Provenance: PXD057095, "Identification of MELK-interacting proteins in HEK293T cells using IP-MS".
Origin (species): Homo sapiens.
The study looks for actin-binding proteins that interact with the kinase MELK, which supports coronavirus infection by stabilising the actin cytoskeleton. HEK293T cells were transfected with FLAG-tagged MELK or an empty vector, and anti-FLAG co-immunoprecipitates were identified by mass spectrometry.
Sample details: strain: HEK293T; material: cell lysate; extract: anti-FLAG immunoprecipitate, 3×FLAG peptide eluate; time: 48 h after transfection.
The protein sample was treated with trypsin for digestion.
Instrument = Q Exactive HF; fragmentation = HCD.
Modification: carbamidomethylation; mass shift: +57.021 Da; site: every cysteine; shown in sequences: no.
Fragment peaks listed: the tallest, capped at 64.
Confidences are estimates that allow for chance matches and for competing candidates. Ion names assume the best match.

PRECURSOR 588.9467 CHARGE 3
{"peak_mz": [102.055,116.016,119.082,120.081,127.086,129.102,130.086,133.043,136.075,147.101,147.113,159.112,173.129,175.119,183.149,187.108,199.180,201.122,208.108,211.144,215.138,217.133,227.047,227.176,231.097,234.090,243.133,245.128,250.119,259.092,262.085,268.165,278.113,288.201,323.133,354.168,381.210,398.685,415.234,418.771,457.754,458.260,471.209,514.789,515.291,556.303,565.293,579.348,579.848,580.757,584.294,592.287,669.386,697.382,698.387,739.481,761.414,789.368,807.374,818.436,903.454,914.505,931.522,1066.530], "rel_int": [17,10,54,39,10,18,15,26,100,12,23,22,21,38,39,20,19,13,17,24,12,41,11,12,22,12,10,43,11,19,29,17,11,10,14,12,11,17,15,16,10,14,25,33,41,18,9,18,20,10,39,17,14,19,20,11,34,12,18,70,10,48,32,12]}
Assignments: {"175.12": "y1 +R", "592.29": "y5", "807.37": "y8 +GGT", "259.09": "b2 +EE", "669.39": "b6", "789.37": "y8-H2O", "354.17": "b3-H2O", "102.06": "a1", "231.10": "a2", "133.04": "imm C(cam)"}
ID: EEILLACEGGTGTCVR
How sure: strong
Could also be: -
Error: +0.0 ppm
Cleavages seen: 5 of 15
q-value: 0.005
Taxon: Homo sapiens
Measured neutral mass: 1763.818 Da
Order taken from the database: I3-A6, C7-E8, G9-T11, G12-V15